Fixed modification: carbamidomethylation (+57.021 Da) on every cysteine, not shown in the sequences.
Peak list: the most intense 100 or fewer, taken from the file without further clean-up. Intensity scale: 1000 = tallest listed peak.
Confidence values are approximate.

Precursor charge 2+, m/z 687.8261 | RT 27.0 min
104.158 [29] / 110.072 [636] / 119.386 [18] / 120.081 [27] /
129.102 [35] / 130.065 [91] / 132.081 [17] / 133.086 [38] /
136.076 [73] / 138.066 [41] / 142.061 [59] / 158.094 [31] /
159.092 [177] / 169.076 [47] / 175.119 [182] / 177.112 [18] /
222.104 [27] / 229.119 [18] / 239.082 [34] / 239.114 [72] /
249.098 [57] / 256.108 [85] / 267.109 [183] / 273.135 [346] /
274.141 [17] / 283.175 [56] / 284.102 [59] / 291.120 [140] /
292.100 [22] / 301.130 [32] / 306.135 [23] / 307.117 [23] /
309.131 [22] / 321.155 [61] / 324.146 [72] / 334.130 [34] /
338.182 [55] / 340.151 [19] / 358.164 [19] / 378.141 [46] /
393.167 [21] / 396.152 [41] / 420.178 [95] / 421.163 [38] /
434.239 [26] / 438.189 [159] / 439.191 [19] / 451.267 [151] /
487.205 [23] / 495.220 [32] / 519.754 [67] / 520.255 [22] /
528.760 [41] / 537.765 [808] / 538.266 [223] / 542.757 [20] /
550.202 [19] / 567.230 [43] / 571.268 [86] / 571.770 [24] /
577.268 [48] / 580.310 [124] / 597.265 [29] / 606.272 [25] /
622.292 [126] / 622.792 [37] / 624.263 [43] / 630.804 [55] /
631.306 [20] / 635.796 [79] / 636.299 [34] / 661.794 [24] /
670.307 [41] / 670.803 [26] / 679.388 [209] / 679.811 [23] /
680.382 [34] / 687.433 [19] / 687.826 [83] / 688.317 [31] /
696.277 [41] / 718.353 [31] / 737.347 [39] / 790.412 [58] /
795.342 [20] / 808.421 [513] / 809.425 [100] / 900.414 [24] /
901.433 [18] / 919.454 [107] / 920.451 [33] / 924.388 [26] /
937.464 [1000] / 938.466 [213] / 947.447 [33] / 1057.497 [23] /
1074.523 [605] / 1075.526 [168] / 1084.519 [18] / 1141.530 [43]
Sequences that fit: {"NWHEEVELYR": 0.99}
Chemical formula: C62H87N17O19; Theoretical neutral mass: 1373.6364 Da; Precursor error: +0.9 ppm; Measured neutral mass: 1373.638 Da; Order not shown by the fragments: none
Peak identities: 175.119 y_1, 338.182 y_2, 451.267 y_3, 580.310 y_4, 808.421 y_6, 937.464 y_7, 1074.523 y_8, 537.765 y_8++, 630.804 y_9++, 301.130 b_2, 438.189 b_3, 567.230 b_4, 696.277 b_5, 795.342 b_6, 924.388 b_7, 158.094 y_1-NH3, 321.155 y_2-NH3, 434.239 y_3-NH3, 790.412 y_6-H2O, 919.454 y_7-H2O, 1057.497 y_8-NH3, 528.760 y_8-H2O++, 622.292 y_9-NH3++, 284.102 b_2-NH3, 420.178 b_3-H2O, 421.163 b_3-NH3, 550.202 b_4-NH3, 273.135 a_2, 687.826 p++, 229.119 internal-EV, 239.114 internal-HE-CO, 249.098 internal-HE-H2O, 267.109 internal-HE, 324.146 internal-WH, 378.141 internal-HEE-H2O, 396.152 internal-HEE, 487.205 internal-EEVE, 495.220 internal-HEEV, 110.072 imm(H), 136.076 imm(Y), 159.092 imm(W), 274.141 a_2 iso1, 439.191 b_3 iso1, 538.266 y_8++ iso1, 622.792 y_9-NH3++ iso1, 631.306 y_9++ iso1, 809.425 y_6 iso1, 920.451 y_7-H2O iso1, 938.466 y_7 iso1, 1075.526 y_8 iso1

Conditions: This one is from Ursus arctos arctos. Sample conditions: material: blood plasma (EDTA); extract: 50K MWCO filter permeate. The enzyme used for digestion was trypsin. Instrument: Q Exactive HF; fragmentation: HCD.